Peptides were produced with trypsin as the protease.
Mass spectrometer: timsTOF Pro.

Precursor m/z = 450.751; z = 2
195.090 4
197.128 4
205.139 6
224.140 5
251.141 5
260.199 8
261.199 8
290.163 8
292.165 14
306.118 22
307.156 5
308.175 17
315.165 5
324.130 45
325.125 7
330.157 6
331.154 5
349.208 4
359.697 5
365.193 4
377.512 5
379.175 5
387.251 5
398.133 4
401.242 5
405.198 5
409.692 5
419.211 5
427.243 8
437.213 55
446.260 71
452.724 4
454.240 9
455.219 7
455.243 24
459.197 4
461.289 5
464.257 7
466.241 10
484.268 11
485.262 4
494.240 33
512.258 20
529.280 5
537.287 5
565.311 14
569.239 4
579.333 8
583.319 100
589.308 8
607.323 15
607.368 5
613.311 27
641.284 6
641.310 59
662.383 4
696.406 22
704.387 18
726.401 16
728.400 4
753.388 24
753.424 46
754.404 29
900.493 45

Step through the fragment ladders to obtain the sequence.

Precursor m/z 450.751 at 2+ works out to 899.487 Da neutral mass.

y series read C-terminus first; origin at water plus a proton (19.018):
y2 260.199: +241.181 = a mass that would fit K + L/I
y? 446.260: +186.061 = a mass that would fit W, or A + D, or E + G
y? 583.319: +137.059 = H
y? 696.406: +113.087 = L/I
y? 753.424: +57.018 = G
MH+ exceeds the last y ion by 147.07, corresponding to F

b ions: N-terminus first, starting mass one proton (1.007):
b? 455.243: +454.236 = a gap (residues unknown)
b? 512.258: +57.015 = G
b? 641.310: +129.052 = E
MH+ minus water minus the last b ion: 241.17 = a mass that would fit K + L/I

So far the sequence reads FGLHGE[241.181 Da], with masses in place of the unread parts. Read L as L or I.

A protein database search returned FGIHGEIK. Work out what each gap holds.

241.181: IK, 241.179 by calculation
The whole peptide comes to 899.487 Da, against 899.487 measured.

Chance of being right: 0.99
Fragment ions:
y2	260.199
y5^2+	292.165
GIH internal	308.175
HGE internal	324.130
GIHG internal	365.193
IHGE internal	437.213
y4	446.260
b4	455.243
a5	484.268
b5	512.258
y5-H2O	565.311
y5	583.319
a6	613.311
b6	641.310
y6	696.406
y7	753.424
p	900.493